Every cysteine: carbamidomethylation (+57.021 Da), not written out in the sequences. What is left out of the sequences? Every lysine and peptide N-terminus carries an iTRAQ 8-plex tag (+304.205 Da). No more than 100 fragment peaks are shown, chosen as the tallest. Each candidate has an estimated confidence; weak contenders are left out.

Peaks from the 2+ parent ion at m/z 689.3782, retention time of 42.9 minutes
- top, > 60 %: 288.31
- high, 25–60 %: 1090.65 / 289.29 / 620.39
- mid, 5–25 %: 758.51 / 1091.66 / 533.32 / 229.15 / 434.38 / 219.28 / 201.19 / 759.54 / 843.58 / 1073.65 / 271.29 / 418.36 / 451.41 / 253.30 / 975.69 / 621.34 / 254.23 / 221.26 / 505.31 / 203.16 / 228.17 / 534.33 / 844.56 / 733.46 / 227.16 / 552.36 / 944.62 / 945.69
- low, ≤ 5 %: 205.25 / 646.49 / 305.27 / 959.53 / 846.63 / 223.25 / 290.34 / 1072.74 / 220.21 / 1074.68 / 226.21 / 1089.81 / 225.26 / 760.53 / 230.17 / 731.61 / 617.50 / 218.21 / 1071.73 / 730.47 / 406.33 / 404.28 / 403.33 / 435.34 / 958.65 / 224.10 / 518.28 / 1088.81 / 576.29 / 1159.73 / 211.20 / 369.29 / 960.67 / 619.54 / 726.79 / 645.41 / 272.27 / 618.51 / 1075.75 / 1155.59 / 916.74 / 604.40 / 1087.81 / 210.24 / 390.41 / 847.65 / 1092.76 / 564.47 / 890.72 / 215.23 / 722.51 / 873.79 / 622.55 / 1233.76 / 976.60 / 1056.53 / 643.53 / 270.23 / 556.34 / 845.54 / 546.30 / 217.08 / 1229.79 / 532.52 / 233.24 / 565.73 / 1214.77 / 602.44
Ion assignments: y2-NH3 (271.29), y2 (288.31), y3 (403.33), a1 (406.33), b1 (434.38), b1 13C (435.34), b2 (505.31), b3-H2O (602.44), b3 (620.39), b3 13C (621.34), y5 (645.41), b4 (733.46), y6 (758.51), y6 13C (759.54), b5 (846.63), b5 13C (847.65), y8 (944.62), b6 (975.69), b6 13C (976.60), b7-NH3 (1073.65), b7-NH3 13C (1074.68), b7 (1090.65), b7 13C (1091.66)
What it could be:
* EADLLEDIR | very strong
Modifications: only the fixed ones
Theoretical neutral mass: 1376.7454 Da
Precursor error: -2.6 ppm
Cleavages seen: 7 of 8
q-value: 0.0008
Precursor neutral mass: 1376.742 Da

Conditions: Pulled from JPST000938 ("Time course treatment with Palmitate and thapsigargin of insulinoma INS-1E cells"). The sample originates from Rattus rattus. Recorded for this sample: material: INS-1E insulinoma cells; strain: INS-1E. Proteolysis was carried out with trypsin. Instrument and fragmentation method: LTQ Orbitrap Velos, CID. Expect fragment mass errors of up to 0.5 m/z.